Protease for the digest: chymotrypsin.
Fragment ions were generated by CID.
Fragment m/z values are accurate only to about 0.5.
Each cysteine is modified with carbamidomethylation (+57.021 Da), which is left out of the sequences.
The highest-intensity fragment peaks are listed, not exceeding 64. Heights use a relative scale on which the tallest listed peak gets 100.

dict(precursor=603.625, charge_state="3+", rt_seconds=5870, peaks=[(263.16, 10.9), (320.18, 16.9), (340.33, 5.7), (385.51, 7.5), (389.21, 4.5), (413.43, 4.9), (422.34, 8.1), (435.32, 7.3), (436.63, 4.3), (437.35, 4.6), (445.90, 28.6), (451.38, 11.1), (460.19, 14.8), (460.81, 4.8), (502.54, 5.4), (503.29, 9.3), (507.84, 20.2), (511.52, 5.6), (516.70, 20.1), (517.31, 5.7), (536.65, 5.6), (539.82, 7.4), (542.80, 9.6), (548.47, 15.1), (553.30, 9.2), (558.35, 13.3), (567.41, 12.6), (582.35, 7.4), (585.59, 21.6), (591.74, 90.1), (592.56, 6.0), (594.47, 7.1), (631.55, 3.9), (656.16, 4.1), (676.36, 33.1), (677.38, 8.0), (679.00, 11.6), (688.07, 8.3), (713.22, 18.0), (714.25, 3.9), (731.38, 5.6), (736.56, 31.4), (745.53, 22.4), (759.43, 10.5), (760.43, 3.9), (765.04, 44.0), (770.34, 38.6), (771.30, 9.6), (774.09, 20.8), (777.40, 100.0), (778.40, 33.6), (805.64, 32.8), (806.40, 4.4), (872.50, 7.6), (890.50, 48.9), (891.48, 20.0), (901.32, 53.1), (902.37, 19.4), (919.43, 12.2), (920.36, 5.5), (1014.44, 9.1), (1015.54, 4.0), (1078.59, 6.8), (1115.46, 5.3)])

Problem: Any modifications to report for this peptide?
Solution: No reportable modification.

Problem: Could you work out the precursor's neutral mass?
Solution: It comes to 1807.853 Da, via (m/z − 1.00728) × 3.

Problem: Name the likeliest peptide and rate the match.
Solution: EGDRLCGMLTKLDGPF
Conf.: 0.90

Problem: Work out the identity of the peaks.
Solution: 263.16 -> y2, 320.18 -> y3, 435.32 -> y4, 676.36 -> y6, 777.40 -> y7, 389.21 -> y7 2+, 890.50 -> y8, 445.90 -> y8 2+, 511.52 -> y9 2+, 1078.59 -> y10, 539.82 -> y10 2+, 731.38 -> b6, 919.43 -> b8, 460.19 -> b8 2+, 516.70 -> b9 2+, 567.41 -> b10 2+, 631.55 -> b11 2+, 688.07 -> b12 2+, 774.09 -> b14 2+, 759.43 -> y7-H2O, 872.50 -> y8-H2O, 553.30 -> b5-H2O, 713.22 -> b6-H2O, 770.34 -> b7-H2O, 901.32 -> b8-H2O, 451.38 -> b8-H2O 2+, 1014.44 -> b9-H2O, 507.84 -> b9-H2O 2+, 1115.46 -> b10-H2O, 558.35 -> b10-H2O 2+, 679.00 -> b12-H2O 2+, 736.56 -> b13-H2O 2+, 765.04 -> b14-H2O 2+, 745.53 -> b13 2+ or y13-H2O 2+, 677.38 -> y6 isotope, 778.40 -> y7 isotope, 891.48 -> y8 isotope, 902.37 -> b8-H2O isotope, 920.36 -> b8 isotope, 1015.54 -> b9-H2O isotope